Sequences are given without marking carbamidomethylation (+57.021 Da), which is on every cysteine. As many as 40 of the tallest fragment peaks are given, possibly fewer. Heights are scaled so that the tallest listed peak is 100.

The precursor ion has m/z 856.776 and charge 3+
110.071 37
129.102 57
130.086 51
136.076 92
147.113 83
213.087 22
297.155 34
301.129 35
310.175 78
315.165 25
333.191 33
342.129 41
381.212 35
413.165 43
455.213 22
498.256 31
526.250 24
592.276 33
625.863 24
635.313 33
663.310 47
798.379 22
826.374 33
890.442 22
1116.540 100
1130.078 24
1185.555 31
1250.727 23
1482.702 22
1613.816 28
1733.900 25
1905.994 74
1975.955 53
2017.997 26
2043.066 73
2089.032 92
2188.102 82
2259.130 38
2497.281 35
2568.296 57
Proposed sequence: APDELHYTYLDTFGRPVIVAYK (prob. 0.99)
Modified residues: none
Molecular formula: C121H178N28O34
Calculated mass: 2567.3060 Da
Share of listed intensity explained: 80%
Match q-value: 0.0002
Precursor neutral mass: 2567.306 Da
Order not shown by the fragments: P2-E4, T8-D11, T12-V17
What each peak is:
110.071 37 imm(H)
129.102 57 y1-18
130.086 51 y1-17
136.076 92 imm(Y)
147.113 83 y1
213.087 22 internal-PD
297.155 34 ?
301.129 35 internal-HY
310.175 78 y2
315.165 25 ?
333.191 33 ?
342.129 41 internal-PDE
381.212 35 y3
413.165 43 b4
455.213 22 b8-18(2+)
498.256 31 a5
526.250 24 b5
592.276 33 ?
625.863 24 y11(2+)
635.313 33 a6
663.310 47 b6
798.379 22 a7
826.374 33 b7
890.442 22 ?
1116.540 100 ?
1130.078 24 b20(2+)
1185.555 31 b10-18
1250.727 23 y11
1482.702 22 ?
1613.816 28 ?
1733.900 25 ?
1905.994 74 y16
1975.955 53 b17
2017.997 26 ?
2043.066 73 y17
2089.032 92 b18
2188.102 82 b19
2259.130 38 b20
2497.281 35 y21
2568.296 57 precursor

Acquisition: Cell line proteomes, likely fractionated for deep coverage and in part stable isotope labelled; LC-MS/MS on Orbitrap Fusion Lumos; reprocessed with MaxQuant. The peptides come from proteins digested with trypsin. Instrument | Orbitrap Fusion Lumos.